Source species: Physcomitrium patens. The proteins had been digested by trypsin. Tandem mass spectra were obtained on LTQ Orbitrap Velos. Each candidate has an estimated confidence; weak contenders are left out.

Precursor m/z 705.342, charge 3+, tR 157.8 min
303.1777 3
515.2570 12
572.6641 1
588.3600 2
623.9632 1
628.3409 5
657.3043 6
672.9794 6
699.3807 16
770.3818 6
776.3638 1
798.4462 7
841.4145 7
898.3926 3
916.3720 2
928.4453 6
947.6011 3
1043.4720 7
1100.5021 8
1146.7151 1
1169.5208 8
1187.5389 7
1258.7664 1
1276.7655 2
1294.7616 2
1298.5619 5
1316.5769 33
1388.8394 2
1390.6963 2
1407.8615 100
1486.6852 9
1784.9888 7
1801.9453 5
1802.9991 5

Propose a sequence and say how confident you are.
(ac)-ADGVRTQASDGSEVAIPDQR (prob. 0.99)

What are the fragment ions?
303.1777 y2, 515.2570 y4, 628.3409 y5, 699.3807 y6, 770.3818 b7, 798.4462 y7, 841.4145 b8, 928.4453 b9, 1043.4720 b10, 1100.5021 b11, 1169.5208 b12-H2O, 1187.5389 b12, 1298.5619 b13-H2O, 1316.5769 b13, 1486.6852 b15

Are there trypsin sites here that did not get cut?
Yes, 1: after R5.